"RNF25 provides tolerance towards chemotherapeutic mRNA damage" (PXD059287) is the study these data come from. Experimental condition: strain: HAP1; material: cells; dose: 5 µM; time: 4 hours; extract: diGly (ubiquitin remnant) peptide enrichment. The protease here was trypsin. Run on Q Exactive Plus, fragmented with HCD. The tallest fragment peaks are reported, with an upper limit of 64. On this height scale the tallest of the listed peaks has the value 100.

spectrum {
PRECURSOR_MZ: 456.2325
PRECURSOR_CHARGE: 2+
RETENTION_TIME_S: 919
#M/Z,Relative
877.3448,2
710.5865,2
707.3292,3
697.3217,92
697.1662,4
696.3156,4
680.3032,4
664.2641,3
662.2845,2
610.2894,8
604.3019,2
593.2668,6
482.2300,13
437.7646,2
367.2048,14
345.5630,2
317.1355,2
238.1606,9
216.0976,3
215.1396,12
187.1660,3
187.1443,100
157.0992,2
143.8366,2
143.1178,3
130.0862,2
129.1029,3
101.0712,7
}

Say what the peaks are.
187.14 -> a2 | 697.32 -> y6 | 367.20 -> y3 | 482.23 -> y4 | 215.14 -> b2 | 238.16 -> y2 | 610.29 -> y5 | 101.07 -> Imm-Q | 593.27 -> y5-17 | 216.10 -> internal SQ

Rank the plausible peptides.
{"TLSQDEGR[+6.0201]": "99%"}

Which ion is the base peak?
m/z 187.1443 is a2: the first 2 residues (TL), charge 1+, minus CO.

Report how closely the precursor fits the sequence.
Theoretical m/z = 456.2299, thus error = +5.8 ppm.

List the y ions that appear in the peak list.
y2, y3, y4, y5 and y6.

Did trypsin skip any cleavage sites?
No site was missed.